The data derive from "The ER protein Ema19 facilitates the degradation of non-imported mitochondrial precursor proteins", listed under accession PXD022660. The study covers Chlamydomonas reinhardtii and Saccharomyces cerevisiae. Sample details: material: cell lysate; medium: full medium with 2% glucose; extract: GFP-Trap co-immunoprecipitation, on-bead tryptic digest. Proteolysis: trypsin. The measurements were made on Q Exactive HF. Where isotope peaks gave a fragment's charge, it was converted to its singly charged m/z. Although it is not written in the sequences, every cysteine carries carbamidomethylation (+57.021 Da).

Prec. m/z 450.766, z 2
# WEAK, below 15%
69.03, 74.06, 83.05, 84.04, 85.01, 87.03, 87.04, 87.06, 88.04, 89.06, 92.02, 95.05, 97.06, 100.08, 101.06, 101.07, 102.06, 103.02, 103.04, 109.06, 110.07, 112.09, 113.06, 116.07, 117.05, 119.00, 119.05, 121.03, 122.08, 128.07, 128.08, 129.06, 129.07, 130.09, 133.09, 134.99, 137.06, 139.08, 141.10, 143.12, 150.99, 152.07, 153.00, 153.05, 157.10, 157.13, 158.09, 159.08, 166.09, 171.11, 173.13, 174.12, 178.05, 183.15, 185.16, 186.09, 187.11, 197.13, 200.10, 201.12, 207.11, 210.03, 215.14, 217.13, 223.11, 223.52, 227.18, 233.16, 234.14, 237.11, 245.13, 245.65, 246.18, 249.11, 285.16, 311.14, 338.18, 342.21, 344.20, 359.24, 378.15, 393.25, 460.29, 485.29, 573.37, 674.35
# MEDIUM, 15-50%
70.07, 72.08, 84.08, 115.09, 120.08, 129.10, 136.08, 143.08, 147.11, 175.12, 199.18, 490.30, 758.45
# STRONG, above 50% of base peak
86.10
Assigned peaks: 72.08: imm. V, 74.06: imm. T, 84.04: imm. Q-NH3, 86.10: imm. L/I, 101.07: imm. Q, 112.09: imm. R-NH3, 115.09: a1, 143.08: b1, 158.09: y1-NH3, 175.12: y1, 200.10: b2, 311.14: b3-NH3, 342.21: y3-NH3, 359.24: y3, 460.29: y4, 573.37: y5, 758.45: y7
Best match: [+43.0058]-VGQLTLAR
Estimated probability: 0.50
Next best: AAANISVVR, probability 0.40
The evidence is split between these peptides.